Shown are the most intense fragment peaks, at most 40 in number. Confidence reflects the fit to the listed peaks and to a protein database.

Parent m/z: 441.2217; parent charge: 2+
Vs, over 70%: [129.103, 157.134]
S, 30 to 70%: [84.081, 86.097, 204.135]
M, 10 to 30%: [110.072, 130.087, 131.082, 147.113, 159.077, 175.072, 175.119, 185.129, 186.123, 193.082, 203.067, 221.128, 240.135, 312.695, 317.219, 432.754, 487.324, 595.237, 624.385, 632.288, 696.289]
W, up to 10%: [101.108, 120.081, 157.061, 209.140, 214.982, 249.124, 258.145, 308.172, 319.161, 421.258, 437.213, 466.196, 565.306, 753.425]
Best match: SDAFDAKK
Estimated probability: 90%
PTMs: none | Chemical formula: C38H60N10O14 | Theoretical neutral mass: 880.4290 Da | Mass error: -0.2 ppm | Explained intensity: 29% | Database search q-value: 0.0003 | Measured neutral mass: 880.429 Da
Interpreted peaks:
imm K-17	84.081
imm K	101.108
imm F	120.081
y1-18	129.103
y1-17	130.087
y1	147.113
a2	175.072
b2	203.067
Probably co-isolated: KEHGILGK [z=2] - y2 204.135, b2 258.145, y3 317.219, y5 487.324, b5 565.306, y6 624.385, y7 753.425

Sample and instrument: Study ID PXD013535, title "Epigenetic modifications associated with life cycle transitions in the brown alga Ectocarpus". The sample under study is from Ectocarpus siliculosus. Experimental condition: strain: Ec32; material: histones from isolated nuclei; extract: acid-extracted histones, SDS-PAGE gel band, protease digest. Digestion enzyme: trypsin. Spectra were recorded on Q Exactive HF-X using HCD fragmentation.